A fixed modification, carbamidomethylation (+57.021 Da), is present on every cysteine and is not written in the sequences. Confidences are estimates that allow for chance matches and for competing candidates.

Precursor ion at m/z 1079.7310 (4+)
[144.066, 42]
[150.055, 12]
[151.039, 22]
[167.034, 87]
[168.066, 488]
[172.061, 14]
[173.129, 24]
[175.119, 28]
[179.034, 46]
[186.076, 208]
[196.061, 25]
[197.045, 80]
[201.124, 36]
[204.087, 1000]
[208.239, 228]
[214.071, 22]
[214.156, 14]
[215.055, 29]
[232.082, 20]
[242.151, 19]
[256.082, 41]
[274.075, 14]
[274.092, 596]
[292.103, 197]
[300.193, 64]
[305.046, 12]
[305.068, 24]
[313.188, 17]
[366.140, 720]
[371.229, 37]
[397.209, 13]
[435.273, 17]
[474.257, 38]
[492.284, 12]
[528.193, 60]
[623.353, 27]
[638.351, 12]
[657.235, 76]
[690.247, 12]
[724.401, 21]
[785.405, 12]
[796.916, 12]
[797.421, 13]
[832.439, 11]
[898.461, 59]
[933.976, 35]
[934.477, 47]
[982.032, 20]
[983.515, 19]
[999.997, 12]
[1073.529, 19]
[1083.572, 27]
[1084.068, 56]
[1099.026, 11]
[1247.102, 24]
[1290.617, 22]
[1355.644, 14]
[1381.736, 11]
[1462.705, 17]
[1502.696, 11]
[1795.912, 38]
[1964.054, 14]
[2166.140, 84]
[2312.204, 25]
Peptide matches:
  TVVAPSTEGGLN[Glycan:HexNAc4Hex5Fuc1NeuAc2]LTSTFLR isolated at M+2: fairly confident
Modifications: an N-glycan of composition HexNAc4Hex5Fuc1NeuAc2 on N12 | Theoretical neutral mass: 4312.8726 Da | Intensity explained: 77% | Cleavages seen: 8 of 18 | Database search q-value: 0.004 | Source protein: Prostaglandin-H2 D-isomerase (Ptgds, O09114) | Position in protein: 67-85 | Species: Mus musculus | Order not shown by the fragments: T1-V2, P5-E8, G9-L13, S15-T16, F17-L18
Ion assignments:
- ox HexNAc fragment, 144.066
- ox HexNAc-2H2O, 168.066
- a2, 173.129
- y1, 175.119
- ox HexNAc-H2O, 186.076
- b2, 201.124
- ox HexNAc, 204.087
- ox NeuAc-H2O, 274.092
- ox NeuAc, 292.103
- b3, 300.193
- ox HexHexNAc, 366.140
- b4, 371.229
- y3, 435.273
- ox Hex2HexNAc, 528.193
- y5, 623.353
- b7-18, 638.351
- ox HexHexNAcNeuAc, 657.235
- y6, 724.401
- b8, 785.405
- y15^2, 796.916
- y15^2 13C, 797.421
- y16^2, 832.439
- Y0^2, 982.032
- Y1^2, 1083.572
- Y1^2 13C, 1084.068
- Y1, 2166.140
- Y1+Fuc, 2312.204

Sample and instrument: The sample analysed here came from Mus musculus. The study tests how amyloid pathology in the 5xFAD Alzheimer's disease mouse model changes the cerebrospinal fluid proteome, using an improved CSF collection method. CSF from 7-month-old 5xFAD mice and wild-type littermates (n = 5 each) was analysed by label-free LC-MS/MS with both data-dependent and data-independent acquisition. The sample: material: cerebrospinal fluid. The digestion used trypsin. Note that the data were acquired on Q Exactive HF with HCD fragmentation.